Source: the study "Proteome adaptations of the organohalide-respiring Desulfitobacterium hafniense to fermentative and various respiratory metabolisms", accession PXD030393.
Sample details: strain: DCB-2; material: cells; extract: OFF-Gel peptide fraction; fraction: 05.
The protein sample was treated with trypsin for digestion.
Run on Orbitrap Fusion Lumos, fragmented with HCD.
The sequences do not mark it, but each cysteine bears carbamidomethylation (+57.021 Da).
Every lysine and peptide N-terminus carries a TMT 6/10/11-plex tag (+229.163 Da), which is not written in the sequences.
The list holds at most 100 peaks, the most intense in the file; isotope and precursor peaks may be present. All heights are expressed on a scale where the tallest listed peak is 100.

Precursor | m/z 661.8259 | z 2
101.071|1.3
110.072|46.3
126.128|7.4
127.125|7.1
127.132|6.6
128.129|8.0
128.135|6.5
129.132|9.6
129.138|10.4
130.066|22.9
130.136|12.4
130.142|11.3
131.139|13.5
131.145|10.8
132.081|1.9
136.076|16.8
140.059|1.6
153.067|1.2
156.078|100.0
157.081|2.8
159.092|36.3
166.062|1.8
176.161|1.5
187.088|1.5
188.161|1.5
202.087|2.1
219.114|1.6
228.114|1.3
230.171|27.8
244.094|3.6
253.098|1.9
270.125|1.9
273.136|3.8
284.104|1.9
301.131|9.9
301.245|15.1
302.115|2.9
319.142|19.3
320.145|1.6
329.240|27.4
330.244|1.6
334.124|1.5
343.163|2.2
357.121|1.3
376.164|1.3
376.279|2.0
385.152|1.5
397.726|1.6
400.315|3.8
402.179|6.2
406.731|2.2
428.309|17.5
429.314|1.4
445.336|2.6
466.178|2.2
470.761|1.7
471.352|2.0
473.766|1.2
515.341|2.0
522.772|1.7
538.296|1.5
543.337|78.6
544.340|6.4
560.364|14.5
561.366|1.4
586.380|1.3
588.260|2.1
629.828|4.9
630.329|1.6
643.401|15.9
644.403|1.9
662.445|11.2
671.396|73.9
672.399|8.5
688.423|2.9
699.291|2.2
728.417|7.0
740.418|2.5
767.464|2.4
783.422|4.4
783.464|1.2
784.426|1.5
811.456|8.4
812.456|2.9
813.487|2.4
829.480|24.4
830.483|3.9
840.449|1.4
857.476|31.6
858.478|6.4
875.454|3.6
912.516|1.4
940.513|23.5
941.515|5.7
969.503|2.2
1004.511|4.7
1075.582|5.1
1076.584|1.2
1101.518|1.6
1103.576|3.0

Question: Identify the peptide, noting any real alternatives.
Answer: VVDQWM(+15.99)YH, 99%

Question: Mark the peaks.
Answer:
| m/z | ion |
|---|---|
| 101.071 | imm Q |
| 110.072 | imm H |
| 126.128 | tag reporter |
| 127.125 | tag reporter |
| 127.132 | tag reporter |
| 128.129 | tag reporter |
| 128.135 | tag reporter |
| 129.132 | tag reporter |
| 129.138 | tag reporter |
| 130.136 | tag reporter |
| 130.142 | tag reporter |
| 131.139 | tag reporter |
| 131.145 | tag reporter |
| 136.076 | imm Y |
| 156.078 | y(1) |
| 157.081 | y(1) isotope |
| 159.092 | imm W |
| 230.171 | intact tag |
| 244.094 | int(DQ) |
| 301.131 | y(2)-H2O |
| 301.245 | a(1) |
| 319.142 | y(2) |
| 320.145 | y(2) isotope |
| 329.240 | b(1) |
| 330.244 | b(1) isotope |
| 334.124 | int(WM(+15.99)) |
| 343.163 | int(VDQ) |
| 400.315 | a(2) |
| 402.179 | y(3)-CH4SO |
| 428.309 | b(2) |
| 429.314 | b(2) isotope |
| 466.178 | y(3) |
| 515.341 | a(3) |
| 543.337 | b(3) |
| 544.340 | b(3) isotope |
| 588.260 | y(4)-CH4SO |
| 629.828 | p-CH4SO 2+ |
| 630.329 | p-CH4SO 2+ isotope |
| 643.401 | a(4) |
| 644.403 | a(4) isotope |
| 671.396 | b(4) |
| 672.399 | b(4) isotope |
| 829.480 | a(5) |
| 830.483 | a(5) isotope |
| 840.449 | b(5)-NH3 |
| 857.476 | b(5) |
| 858.478 | b(5) isotope |
| 940.513 | b(6)-CH4SO |
| 941.515 | b(6)-CH4SO isotope |
| 1004.511 | b(6) |
| 1103.576 | b(7)-CH4SO |